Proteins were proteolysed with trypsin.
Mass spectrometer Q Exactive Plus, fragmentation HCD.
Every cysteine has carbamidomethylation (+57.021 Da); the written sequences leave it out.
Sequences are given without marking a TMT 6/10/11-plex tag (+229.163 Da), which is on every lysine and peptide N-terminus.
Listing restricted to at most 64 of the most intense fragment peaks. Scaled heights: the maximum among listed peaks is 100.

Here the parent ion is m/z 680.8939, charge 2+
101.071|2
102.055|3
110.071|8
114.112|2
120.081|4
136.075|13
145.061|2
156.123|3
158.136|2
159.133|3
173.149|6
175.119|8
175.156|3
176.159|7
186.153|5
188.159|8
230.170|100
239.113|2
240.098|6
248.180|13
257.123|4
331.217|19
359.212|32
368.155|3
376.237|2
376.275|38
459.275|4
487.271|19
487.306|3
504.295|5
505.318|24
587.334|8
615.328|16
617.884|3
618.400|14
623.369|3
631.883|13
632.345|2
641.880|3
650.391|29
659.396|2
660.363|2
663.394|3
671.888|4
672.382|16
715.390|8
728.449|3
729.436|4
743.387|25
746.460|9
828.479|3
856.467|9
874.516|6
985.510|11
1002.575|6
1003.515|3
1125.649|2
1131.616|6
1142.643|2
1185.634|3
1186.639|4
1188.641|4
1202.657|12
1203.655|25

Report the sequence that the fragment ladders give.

The precursor is at m/z 680.8939, its charge is 2+, and its neutral mass is 1359.773 Da.

y ions, from the C-terminus, starting at water plus a proton (19.018):
y1 376.275: +357.257 = K(+229.16)
y2 505.318: +129.043 = E
y3 618.400: +113.082 = L/I
y4 746.460: +128.060 = Q
y5 874.516: +128.056 = Q
y6 1002.575: +128.059 = Q
From the last y ion up to MH+: 358.21 = E with the terminal +229.16

Starting from a proton (1.007), the b series reads from the N-terminus:
b1 359.212: +358.205 = E with the terminal +229.16
b2 487.271: +128.059 = Q
b3 615.328: +128.057 = Q
b4 743.387: +128.059 = Q
b5 856.467: +113.080 = L/I
b6 985.510: +129.043 = E
Whole peptide (MH+, less water) minus the last b ion: 357.26 = K(+229.16)

Match = EQQQIEK, mass (calc.) = 1359.776 Da. The ladders do not distinguish L from I.

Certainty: 0.99
Assignments:
376.275  y_1
505.318  y_2
618.400  y_3
746.460  y_4
874.516  y_5
1002.575  y_6
359.212  b_1
487.271  b_2
615.328  b_3
743.387  b_4
856.467  b_5
985.510  b_6
487.306  y_2-H2O
728.449  y_4-H2O
729.436  y_4-NH3
331.217  a_1
459.275  a_2
587.334  a_3
715.390  a_4
828.479  a_5
671.888  prec-H2O++
672.382  prec-NH3++
257.123  QQ internal
101.071  Q immonium
102.055  E immonium
230.170  whole tag